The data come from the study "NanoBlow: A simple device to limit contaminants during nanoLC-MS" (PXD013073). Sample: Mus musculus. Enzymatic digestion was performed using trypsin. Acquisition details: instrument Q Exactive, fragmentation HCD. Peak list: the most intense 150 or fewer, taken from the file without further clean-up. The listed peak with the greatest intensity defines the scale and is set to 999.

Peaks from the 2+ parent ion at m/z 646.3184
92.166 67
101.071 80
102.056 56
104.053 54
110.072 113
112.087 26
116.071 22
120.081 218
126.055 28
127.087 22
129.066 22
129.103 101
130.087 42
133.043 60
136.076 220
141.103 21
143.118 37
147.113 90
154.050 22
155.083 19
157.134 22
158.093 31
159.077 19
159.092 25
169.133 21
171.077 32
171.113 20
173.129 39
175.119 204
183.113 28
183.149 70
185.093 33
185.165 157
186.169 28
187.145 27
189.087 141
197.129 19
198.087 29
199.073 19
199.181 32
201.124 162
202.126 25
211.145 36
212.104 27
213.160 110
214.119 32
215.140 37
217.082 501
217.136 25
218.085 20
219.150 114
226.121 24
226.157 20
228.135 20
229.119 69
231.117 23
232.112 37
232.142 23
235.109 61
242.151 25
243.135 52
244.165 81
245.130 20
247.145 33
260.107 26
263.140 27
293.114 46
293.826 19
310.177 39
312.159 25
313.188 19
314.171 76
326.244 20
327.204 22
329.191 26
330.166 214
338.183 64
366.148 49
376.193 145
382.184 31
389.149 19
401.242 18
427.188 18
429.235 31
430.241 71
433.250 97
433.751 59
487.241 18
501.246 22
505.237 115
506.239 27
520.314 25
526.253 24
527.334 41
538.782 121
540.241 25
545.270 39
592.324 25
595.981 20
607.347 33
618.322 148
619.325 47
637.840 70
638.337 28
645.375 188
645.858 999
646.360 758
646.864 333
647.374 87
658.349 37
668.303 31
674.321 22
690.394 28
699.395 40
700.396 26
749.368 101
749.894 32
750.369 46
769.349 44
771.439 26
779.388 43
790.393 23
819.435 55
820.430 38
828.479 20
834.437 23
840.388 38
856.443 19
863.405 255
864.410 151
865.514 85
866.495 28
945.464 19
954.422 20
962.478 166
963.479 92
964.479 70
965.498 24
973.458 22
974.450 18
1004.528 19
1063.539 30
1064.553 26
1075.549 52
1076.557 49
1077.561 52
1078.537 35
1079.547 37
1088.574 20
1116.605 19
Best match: SEIVNMLEGSGR 99%
Modifications: none
Calculated mass: 1290.6238 Da
Precursor mass error: -1.2 ppm
Intensity explained: 29%
Bond coverage: 9 of 11
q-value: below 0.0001
Protein: Ankyrin-1 (Ank1, Q02357)
Location: 1473-1484
Measured neutral mass: 1290.622 Da
Stretches of unproven order: S1-E2, G9-S10
Peak identities: 217.082 b2; 863.405 y8; 330.166 b3; 175.119 y1; 962.478 y9; 864.410 y8 isotope; 618.322 y6; 376.193 y4; 189.087 a2; 505.237 y5; 749.368 y7; 963.479 y9 isotope; 964.479 y9 2nd isotope; 102.056 imm E; 104.053 imm M; 1077.561 y10 2nd isotope; 1075.549 y10; 1076.557 y10 isotope; 619.325 y6 isotope; 750.369 y7 isotope; 429.235 b4; 158.093 y1-NH3; 506.239 y5 isotope; 112.087 imm R-NH3; 312.159 b3-H2O; 526.253 b5-NH3; 232.142 y2; 674.321 b6; 327.204 int(IVN); 218.085 b2 isotope; 199.073 b2-H2O; 401.242 a4
Likely interfering peptide: EVYELLDTPGR, charge 2, m/z 646.33; its peaks: 229.119 b2; 329.191 y3; 430.241 y4; 545.270 y5; 658.349 y6; 771.439 y7; 1063.539 y9